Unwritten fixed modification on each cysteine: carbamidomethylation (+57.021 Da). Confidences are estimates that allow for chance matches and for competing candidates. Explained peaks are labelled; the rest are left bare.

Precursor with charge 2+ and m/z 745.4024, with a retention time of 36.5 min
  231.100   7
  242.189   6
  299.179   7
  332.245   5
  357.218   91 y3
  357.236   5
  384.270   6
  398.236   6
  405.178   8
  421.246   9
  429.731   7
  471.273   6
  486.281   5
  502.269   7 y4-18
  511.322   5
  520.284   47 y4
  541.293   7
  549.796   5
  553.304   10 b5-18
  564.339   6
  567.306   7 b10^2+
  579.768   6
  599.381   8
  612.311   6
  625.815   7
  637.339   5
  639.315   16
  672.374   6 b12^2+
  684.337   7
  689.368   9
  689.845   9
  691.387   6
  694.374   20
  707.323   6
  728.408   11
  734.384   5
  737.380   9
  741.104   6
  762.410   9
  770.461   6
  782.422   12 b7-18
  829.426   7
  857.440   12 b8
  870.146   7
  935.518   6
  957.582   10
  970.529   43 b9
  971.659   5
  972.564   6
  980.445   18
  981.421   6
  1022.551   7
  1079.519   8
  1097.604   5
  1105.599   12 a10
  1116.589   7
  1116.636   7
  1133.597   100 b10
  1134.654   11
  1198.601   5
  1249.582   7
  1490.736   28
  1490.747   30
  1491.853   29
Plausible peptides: {"EIEKATQGIYPLQ": 0.60, "something unlisted": 0.40}

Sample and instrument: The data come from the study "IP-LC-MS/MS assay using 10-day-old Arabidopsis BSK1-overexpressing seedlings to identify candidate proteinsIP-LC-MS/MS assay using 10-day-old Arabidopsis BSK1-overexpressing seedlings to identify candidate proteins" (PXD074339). The sample was taken from Arabidopsis thaliana. Conditions of this sample: material: seedlings; time: 10 days; extract: anti-GFP immunoprecipitation. Proteolysis was carried out with trypsin. The instrument in this experiment was timsTOF Pro; ions were fragmented by CID.